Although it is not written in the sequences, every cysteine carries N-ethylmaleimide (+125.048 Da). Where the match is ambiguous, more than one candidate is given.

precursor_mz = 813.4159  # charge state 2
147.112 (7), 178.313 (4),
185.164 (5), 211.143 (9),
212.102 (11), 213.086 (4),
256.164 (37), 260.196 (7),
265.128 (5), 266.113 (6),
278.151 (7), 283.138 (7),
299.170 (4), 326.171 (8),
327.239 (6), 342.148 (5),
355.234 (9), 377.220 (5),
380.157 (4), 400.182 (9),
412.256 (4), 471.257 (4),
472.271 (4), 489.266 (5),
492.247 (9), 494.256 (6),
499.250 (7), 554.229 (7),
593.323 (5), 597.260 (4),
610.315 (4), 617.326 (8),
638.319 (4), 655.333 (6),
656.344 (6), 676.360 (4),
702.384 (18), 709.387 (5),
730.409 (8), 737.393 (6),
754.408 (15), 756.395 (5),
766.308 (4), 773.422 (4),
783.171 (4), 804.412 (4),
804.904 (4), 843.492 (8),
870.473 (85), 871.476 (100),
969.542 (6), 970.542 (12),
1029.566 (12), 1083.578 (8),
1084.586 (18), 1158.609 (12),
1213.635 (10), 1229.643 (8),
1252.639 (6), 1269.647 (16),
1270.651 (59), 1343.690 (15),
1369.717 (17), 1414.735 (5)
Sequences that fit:
* NPANAEWLLQAAEAK (0.99)
Modified residues: none
Molecular formula: C72H112N20O23
Error: -2.3 ppm
Matched intensity: 23%
Bonds covered: 11 of 14
Taxon: Rhodotorula toruloides
Measured neutral mass: 1624.817 Da
Ion assignments:
147.112	y1+
489.266	y5+
617.326	y6+
730.409	y7+
843.492	y8+
1029.566	y9+
1158.609	y10+
1229.643	y11+
1343.690	y12+
1414.735	y13+
756.395	y14++
212.102	b2+
283.138	b3+
597.260	b6+
471.257	y5-H2O+
265.128	b3-H2O+
266.113	b3-NH3+
380.157	b4-NH3+
766.308	b7-NH3+
804.412	prec-H2O++
804.904	prec-NH3++
355.234	LLQ internal
400.182	QAAE internal

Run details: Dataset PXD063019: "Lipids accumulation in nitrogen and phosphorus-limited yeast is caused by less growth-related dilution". Species listed for the study: Yarrowia lipolytica and Rhodotorula toruloides. The digest was prepared with trypsin. Fragmentation was carried out by HCD.